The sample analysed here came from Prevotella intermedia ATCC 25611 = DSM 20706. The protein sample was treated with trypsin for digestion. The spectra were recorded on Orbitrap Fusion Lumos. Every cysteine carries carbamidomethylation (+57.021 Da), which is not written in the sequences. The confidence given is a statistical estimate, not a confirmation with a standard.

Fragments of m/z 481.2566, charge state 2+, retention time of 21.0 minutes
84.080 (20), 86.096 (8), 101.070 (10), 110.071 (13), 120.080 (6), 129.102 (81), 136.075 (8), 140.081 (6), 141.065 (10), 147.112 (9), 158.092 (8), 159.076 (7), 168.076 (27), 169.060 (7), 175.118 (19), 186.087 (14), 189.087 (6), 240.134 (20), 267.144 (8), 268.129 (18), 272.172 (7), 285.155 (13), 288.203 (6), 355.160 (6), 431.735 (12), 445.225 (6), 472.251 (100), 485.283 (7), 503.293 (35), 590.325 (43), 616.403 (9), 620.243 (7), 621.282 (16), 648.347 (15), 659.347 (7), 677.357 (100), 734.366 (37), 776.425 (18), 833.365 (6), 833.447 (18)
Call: QGVSSSQIR (firm, 99%)
Modified residues: none
Elemental formula: C38H68N14O15
Matched intensity: 61%
Precursor neutral mass: 960.499 Da
Peptide ends: one end was not made by the enzyme
Peak annotations: 86.10 is Imm-L/I; 101.07 is a1; 158.09 is a2; 168.08 is b2-H2O; 169.06 is b2-NH3; 175.12 is y1; 186.09 is b2; 267.14 is b3-H2O; 268.13 is b3-NH3; 285.16 is b3; 288.20 is y2; 355.16 is b4-NH3; 472.25 is precursor-H2O²⁺; 485.28 is y4-H2O; 503.29 is y4; 590.33 is y5; 659.35 is y6-H2O; 677.36 is y6; 776.43 is y7; 833.45 is y8